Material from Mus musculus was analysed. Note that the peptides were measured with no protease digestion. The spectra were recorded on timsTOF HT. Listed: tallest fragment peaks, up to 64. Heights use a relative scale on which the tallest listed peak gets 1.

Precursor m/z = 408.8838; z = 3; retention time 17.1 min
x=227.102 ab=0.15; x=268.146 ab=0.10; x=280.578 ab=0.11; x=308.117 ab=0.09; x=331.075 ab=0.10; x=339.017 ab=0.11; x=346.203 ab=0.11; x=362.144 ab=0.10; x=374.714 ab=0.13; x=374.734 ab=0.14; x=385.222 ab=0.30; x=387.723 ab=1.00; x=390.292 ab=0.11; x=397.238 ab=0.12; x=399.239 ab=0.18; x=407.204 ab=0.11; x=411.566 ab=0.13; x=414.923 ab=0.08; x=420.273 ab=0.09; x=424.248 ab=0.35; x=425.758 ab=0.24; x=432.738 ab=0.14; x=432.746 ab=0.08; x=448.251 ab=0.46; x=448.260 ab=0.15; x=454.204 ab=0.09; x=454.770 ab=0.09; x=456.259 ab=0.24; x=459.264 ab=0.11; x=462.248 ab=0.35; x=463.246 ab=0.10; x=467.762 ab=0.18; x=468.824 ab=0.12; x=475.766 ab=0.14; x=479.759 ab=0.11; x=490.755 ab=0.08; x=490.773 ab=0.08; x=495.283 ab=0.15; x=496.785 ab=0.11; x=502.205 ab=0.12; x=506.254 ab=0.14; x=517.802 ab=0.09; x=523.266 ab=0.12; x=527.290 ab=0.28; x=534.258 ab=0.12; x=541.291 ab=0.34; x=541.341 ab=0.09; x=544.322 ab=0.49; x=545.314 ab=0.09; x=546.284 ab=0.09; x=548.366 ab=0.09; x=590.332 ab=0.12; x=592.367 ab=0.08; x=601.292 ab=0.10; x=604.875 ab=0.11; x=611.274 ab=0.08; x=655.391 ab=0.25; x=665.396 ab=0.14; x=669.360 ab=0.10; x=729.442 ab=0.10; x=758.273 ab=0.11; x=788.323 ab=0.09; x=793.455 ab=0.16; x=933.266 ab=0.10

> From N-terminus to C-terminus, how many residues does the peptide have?
The peptide is 10 residues long.

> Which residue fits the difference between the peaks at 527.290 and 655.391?
The gap equals 128.101 and corresponds to lysine (K), which has a residue mass of 128.095.

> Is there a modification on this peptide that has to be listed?
The answer is no.

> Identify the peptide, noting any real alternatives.
- RLDAAKHMWP - fairly high, 95%

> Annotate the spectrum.
b3 385.222; b4 456.259; b5 527.290; b6 655.391; b8++ 462.248; b7-H2O++ 387.723; b9-H2O++ 546.284

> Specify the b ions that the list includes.
b3, b4, b5, b6 and b8.

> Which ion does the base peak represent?
The ion at m/z 387.723 is b7-H2O++, corresponding to the first 7 residues (RLDAAKH), charge 2+ after loss of water.